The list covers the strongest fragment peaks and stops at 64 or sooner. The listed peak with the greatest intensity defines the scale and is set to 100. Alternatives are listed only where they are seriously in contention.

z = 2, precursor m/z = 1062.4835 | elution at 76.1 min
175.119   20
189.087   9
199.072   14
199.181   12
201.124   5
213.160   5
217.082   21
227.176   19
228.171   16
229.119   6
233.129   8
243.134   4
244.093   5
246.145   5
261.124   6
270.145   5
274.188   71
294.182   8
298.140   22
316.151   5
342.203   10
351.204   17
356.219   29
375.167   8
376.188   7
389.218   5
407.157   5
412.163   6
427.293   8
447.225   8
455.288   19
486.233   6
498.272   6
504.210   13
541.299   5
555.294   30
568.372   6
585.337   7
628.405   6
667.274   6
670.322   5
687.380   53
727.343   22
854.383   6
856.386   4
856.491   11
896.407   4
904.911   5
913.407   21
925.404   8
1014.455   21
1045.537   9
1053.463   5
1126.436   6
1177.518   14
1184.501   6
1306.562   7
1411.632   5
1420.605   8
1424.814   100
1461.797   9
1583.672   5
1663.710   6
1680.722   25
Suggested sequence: DTVKPYNEYTGEGDGFGFK
ID confidence: 99%
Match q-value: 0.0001
Species: Fusobacterium nucleatum
Peak identities:
m/z 189.087: a2
m/z 199.072: b2-H2O
m/z 217.082: b2
m/z 244.093: internal GEG
m/z 294.182: y2
m/z 298.140: b3-H2O
m/z 316.151: b3
m/z 351.204: y3
m/z 375.167: internal PYN
m/z 389.218: internal KPY
m/z 407.157: internal YNE
m/z 498.272: y4
m/z 504.210: internal PYNE
m/z 541.299: b5
m/z 555.294: y5
m/z 667.274: internal PYNEY
m/z 670.322: y6
m/z 727.343: y7
m/z 856.386: y8
m/z 896.407: y16-NH3 2+
m/z 904.911: y16 2+
m/z 913.407: y9
m/z 1014.455: y10
m/z 1177.518: y11
m/z 1306.562: y12
m/z 1420.605: y13
m/z 1583.672: y14
m/z 1680.722: y15

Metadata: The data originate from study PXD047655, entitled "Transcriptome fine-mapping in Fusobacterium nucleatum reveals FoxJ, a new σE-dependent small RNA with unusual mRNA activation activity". The sample analysed here came from Fusobacterium nucleatum subsp. nucleatum ATCC 23726. Conditions of this sample: strain: ATCC 23726; material: cells; genome: NZ_CP028109.1. Digestion was done with trypsin. Mass spectrometer: Orbitrap Fusion. Fragmentation method: HCD.